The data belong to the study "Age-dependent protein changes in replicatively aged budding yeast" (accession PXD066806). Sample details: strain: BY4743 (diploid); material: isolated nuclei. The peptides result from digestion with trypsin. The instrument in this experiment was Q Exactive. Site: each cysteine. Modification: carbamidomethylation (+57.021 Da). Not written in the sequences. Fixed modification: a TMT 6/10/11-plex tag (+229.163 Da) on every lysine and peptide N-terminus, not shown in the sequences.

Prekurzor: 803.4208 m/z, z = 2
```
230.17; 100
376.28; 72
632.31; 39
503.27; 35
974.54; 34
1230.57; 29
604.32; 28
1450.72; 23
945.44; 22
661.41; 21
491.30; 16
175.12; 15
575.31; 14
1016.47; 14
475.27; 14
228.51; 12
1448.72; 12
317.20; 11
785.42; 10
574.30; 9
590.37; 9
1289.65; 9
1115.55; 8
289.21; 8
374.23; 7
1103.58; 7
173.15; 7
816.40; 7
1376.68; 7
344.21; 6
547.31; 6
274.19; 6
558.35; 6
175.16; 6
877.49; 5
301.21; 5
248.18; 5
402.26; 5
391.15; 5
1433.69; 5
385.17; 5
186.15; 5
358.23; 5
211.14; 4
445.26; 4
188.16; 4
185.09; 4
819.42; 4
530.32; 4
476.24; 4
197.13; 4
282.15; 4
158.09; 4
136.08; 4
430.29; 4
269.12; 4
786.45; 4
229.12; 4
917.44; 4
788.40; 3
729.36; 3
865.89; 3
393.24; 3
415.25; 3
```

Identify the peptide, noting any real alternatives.
SGEEPSEAVDK
Estimated probability: 99%
Lower-ranked matches: none in contention

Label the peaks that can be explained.
  376.28 y1 +K
  491.30 y2 +D
  590.37 y3 +V
  661.41 y4 +A
  877.49 y6 +SE
  974.54 y7 +P
  1103.58 y8 +E
  1289.65 y10 +GE
  317.20 b1 +S
  374.23 b2 +G
  503.27 b3 +E
  632.31 b4 +E
  729.36 b5 +P
  816.40 b6 +S
  945.44 b7 +E
  1016.47 b8 +A
  1115.55 b9 +V
  1230.57 b10 +D
  289.21 a1
  475.27 a3
  604.32 a4
  788.40 a6
  917.44 a7
  185.09 int PS
  385.17 int PSEA
  230.17 whole tag